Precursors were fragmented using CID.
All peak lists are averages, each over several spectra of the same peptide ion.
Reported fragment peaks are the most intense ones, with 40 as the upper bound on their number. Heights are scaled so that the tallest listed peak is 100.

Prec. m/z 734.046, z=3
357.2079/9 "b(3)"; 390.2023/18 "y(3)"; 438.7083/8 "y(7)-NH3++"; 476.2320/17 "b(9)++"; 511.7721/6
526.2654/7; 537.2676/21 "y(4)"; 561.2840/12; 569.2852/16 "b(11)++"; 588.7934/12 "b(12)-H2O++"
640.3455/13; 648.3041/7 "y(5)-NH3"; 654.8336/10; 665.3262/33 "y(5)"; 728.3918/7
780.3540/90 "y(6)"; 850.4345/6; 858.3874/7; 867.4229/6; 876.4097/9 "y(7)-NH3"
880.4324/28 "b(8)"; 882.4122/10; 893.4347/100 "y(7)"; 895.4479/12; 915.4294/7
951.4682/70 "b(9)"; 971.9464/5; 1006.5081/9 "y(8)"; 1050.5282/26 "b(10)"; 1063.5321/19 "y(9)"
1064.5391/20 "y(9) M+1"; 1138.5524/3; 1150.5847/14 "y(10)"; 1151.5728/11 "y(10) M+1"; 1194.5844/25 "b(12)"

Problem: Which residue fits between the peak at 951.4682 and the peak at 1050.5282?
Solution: A residue mass of 99.0684, that of valine (V), matches the observed gap of 99.0600.

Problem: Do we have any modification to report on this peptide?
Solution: No, none to report.

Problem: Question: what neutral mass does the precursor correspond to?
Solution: 2199.116 Da, calculated as (m/z − 1.00728) × 3.

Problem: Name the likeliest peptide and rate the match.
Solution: KLDTSSTFAVSGIIDQFSQR (99%)

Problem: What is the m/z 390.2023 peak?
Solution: The peak at m/z 390.2023 is assigned to y(3), which represents the last 3 residues (SQR), charge 1+.

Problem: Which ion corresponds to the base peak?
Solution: mz=893.4347; ion=y(7); description=the last 7 residues (IDQFSQR), charge 1+